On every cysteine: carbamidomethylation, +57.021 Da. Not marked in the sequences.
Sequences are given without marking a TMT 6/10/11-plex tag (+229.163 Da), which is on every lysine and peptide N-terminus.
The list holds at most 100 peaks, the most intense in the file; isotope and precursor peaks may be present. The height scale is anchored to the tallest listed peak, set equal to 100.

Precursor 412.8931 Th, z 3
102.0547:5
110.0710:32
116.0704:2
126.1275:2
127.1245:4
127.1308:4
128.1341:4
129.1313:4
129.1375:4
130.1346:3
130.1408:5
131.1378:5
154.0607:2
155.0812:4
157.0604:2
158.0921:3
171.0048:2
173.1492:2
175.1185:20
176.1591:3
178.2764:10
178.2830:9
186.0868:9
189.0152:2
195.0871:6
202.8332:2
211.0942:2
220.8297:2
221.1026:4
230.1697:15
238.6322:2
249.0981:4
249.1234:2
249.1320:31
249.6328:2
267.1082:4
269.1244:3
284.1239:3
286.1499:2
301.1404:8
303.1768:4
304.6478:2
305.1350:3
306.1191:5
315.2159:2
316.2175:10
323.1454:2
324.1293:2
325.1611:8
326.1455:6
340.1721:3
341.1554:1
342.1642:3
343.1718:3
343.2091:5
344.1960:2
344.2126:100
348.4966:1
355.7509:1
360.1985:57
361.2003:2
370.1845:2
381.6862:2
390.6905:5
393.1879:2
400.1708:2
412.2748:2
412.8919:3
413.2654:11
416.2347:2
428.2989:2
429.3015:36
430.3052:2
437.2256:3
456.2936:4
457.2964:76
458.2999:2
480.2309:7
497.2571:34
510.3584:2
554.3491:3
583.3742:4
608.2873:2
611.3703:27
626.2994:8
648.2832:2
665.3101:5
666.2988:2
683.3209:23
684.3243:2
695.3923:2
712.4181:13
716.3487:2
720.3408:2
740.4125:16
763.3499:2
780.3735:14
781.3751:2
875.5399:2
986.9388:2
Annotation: y1 +R = 175.1185 | y2 +Q = 303.1768 | y3 +G = 360.1985 | y4 +H = 497.2571 | y4^2+ = 249.1320 | y5 +E = 626.2994 | y6 +G = 683.3209 | y6^2+ = 342.1642 | y7 +P = 780.3735 | y7^2+ = 390.6905 | b1 +N = 344.2126 | b2 +L = 457.2964 | b3 +P = 554.3491 | b4 +G = 611.3703 | b5 +E = 740.4125 | y1-NH3 = 158.0921 | y2-NH3 = 286.1499 | y3-NH3 = 343.1718 | y4-NH3 = 480.2309 | y5-H2O = 608.2873 | y5-H2O^2+ = 304.6478 | y6-H2O = 665.3101 | y6-NH3 = 666.2988 | y7-NH3 = 763.3499 | y7-H2O^2+ = 381.6862 | a1 = 316.2175 | a2 = 429.3015 | a4 = 583.3742 | a5 = 712.4181 | p^3+ = 412.8919 | int. PG = 155.0812 | int. GQ = 186.0868 | int. HG = 195.0871 | int. EH-H2O = 249.0981 | int. EH = 267.1082 | int. PGE = 284.1239 | int. GEH-H2O = 306.1191 | int. HGQ = 323.1454 | int. GEH = 324.1293 | Imm-E = 102.0547 | Imm-H = 110.0710 | cleaved tag = 230.1697 | reporter ion = 126.1275 | reporter ion = 127.1245 | reporter ion = 127.1308 | reporter ion = 128.1341 | reporter ion = 129.1313 | reporter ion = 129.1375 | reporter ion = 130.1346 | reporter ion = 130.1408 | reporter ion = 131.1378 | y4^2+ iso1 = 249.6328 | y3 iso1 = 361.2003 | a2 iso1 = 430.3052 | b2 iso1 = 458.2999 | y6 iso1 = 684.3243 | y7 iso1 = 781.3751
Possible identities: {"NLPGEHGQR": 0.99}
Modifications: only the fixed ones
Monoisotopic mass: 1235.6574 Da
Mass error: +0.1 ppm
Matched intensity: 84%
Specificity: one end was not made by the enzyme

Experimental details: The study covers Canis lupus familiaris and Angiostrongylus vasorum. The sample: material: serum; health: healthy; tmt channels: Angiostrongylus vasorum ESP-treated and PBS control, 5 dogs each; extract: post-polymer N-terminal peptides (TAILS). The digest was prepared with trypsin. Tandem mass spectra were obtained on Orbitrap Fusion Lumos by means of HCD fragmentation.